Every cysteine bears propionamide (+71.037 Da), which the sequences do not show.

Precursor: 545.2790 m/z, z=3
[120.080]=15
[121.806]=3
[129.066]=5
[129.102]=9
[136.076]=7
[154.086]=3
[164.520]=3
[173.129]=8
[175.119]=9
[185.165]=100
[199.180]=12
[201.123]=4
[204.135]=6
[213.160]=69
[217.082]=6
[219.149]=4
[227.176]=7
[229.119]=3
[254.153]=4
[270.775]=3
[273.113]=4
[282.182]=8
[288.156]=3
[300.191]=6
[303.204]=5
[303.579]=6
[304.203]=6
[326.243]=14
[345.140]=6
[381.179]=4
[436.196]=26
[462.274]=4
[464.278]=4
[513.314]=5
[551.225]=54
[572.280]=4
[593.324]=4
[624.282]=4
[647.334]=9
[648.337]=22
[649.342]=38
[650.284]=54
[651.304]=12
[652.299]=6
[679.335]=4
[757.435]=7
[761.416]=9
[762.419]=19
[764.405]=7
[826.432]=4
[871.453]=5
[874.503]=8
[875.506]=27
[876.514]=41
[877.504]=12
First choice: LVSLSEQNLVDCSR 99%
Formula: C67H116N20O25S
Theoretical neutral mass: 1632.8141 Da
Intensity explained: 49%
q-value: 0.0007
Precursor neutral mass: 1632.815 Da
Peaks accounted for:
175.119 y1+
436.196 y3+
551.225 y4+
650.284 y5+
213.160 b2+
300.191 b3+
871.453 b8+
282.182 b3-H2O+
185.165 a2+
173.129 internal-SL-CO
201.123 internal-SL
217.082 internal-SE
288.156 internal-SLS
345.140 internal-SEQ

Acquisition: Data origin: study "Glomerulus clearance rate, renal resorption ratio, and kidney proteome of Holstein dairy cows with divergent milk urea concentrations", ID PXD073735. Sample from Bos taurus. The sample: strain: German Holstein; material: kidney cortex and medulla; medium: total mixed ration, 15% crude protein. Digestion: trypsin. The peptides were measured on Q Exactive HF.